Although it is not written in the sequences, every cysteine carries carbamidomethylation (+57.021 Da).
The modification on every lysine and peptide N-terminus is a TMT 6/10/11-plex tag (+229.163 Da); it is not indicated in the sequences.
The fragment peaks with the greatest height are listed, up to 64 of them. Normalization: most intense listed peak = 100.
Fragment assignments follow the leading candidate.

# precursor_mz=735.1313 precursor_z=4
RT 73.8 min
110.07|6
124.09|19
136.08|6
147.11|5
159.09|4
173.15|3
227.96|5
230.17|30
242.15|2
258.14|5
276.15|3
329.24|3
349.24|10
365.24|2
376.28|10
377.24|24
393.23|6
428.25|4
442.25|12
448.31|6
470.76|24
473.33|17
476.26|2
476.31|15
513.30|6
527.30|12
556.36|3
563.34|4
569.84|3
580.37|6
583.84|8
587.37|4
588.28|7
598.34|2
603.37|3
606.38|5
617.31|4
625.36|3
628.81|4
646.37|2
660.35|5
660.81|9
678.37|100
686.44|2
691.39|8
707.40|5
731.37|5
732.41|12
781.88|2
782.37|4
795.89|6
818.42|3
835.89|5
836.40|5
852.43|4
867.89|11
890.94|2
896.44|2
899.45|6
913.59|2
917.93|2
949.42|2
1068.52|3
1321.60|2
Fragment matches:
* 376.28 = y1 +K
* 473.33 = y2 +P
* 587.37 = y3 +N
* 686.44 = y4 +V
* 896.44 = b6
* 1068.52 = b8 +TA
* 660.81 = b10^2 +HD
* 867.89 = b14^2
* 949.42 = b15^2 +Y
* 110.07 = Imm-H
* 136.08 = Imm-Y
* 230.17 = intact tag
Leading candidate: AYM[Oxidation]GIDTAHDLEGDYILQVNPK [0.90]
Modified residues: oxidation on M3
Molecular formula: C125[13C]8H207N29[15N]2O41S
Theoretical neutral mass: 2936.4996 Da
Error: -1.2 ppm
Matched intensity: 20%
Bond coverage: 9 of 21
Species: Drosophila melanogaster

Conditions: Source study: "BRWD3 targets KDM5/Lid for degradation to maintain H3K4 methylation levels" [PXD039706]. This sample is of Drosophila melanogaster origin. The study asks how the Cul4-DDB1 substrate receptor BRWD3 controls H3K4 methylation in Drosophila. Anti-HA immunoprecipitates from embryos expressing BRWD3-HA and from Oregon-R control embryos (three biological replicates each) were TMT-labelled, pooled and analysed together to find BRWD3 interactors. Sample conditions: material: embryos; time: 18-24 h after egg laying; extract: anti-HA immunoprecipitation; mixed conditions: BRWD3-HA IP and Oregon-R control IP, 3 replicates each. Proteolysis: trypsin. Acquisition details: instrument Orbitrap Fusion, fragmentation HCD.